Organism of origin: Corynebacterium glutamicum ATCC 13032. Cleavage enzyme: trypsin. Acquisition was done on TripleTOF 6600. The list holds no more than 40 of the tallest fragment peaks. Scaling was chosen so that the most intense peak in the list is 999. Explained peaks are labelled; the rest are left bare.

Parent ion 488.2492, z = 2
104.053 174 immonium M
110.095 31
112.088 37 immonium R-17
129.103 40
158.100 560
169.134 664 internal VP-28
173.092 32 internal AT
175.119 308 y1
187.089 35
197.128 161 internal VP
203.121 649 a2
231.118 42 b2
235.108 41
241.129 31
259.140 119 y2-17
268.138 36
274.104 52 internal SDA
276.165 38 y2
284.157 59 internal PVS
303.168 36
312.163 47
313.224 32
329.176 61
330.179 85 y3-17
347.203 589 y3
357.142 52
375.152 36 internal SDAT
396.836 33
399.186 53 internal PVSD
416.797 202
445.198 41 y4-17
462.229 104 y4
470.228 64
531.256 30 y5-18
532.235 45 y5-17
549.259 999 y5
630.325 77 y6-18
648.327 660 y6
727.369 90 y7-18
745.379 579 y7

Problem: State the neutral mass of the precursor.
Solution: 974.484 Da, the result of (m/z minus 1.00728) times 2.

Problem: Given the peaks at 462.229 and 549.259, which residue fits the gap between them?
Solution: The peaks are 87.030 apart, matching serine (S) with residue mass 87.032.

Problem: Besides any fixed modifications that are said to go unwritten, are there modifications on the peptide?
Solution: No modifications to list.

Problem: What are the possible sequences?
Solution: {"MVPVSDATR": "very high, 99%"}

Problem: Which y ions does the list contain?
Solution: y1, y2, y3, y4, y5, y6 and y7.

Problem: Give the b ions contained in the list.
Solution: b2.

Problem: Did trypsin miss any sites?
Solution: It has none.